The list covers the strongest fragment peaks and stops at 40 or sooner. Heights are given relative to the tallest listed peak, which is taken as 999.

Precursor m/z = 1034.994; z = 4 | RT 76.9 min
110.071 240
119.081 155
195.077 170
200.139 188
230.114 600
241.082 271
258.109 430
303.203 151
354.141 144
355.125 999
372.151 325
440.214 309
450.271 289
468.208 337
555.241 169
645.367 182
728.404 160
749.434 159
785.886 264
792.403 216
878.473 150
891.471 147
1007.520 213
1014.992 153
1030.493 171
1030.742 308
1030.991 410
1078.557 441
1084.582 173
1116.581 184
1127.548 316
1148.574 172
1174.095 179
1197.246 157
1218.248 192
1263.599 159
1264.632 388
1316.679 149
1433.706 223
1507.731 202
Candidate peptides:
* QENLSDASLEEC[+57.0215]ETALDHLIQGIHGLDEQVM[+15.9949]AAVQTR (confidence 90%)
Modifications: carbamidomethylation on C12 and oxidation on M31 | Formula: C171H278N50O65S2 | Monoisotopic mass: 4135.9427 Da | Bonds covered: 13 of 36 | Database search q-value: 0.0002 | Observed mass: 4135.947 Da | Residues whose order the peaks leave open: Q1-E2, S5-E13, T14-L16, H18-I23, G25-L26, E28-Q29, A32-R37
Matched peaks:
110.071 240 H immonium
119.081 155 ?
195.077 170 ?
200.139 188 ?
230.114 600 a2
241.082 271 b2-NH3
258.109 430 b2
303.203 151 ?
354.141 144 b3-H2O
355.125 999 b3-NH3
372.151 325 b3
440.214 309 ?
450.271 289 ?
468.208 337 b4-NH3
555.241 169 b5-NH3
645.367 182 y6
728.404 160 y7-CH4SO
749.434 159 ?
785.886 264 y14++
792.403 216 y7
878.473 150 ?
891.471 147 y8
1007.520 213 ?
1014.992 153 ?
1030.493 171 precursor-H2O++++
1030.742 308 precursor-NH3++++
1030.991 410 precursor-NH3++++ iso1
1078.557 441 ?
1084.582 173 y10-CH4SO
1116.581 184 y20++
1127.548 316 ?
1148.574 172 y10
1174.095 179 y21++
1197.246 157 ?
1218.248 192 y33+++
1263.599 159 y11
1264.632 388 ?
1316.679 149 y24++
1433.706 223 y13
1507.731 202 ?

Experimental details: Proteins were subjected to digestion with trypsin. The fragmentation method was HCD, and the measurements were made on Orbitrap Exploris 480.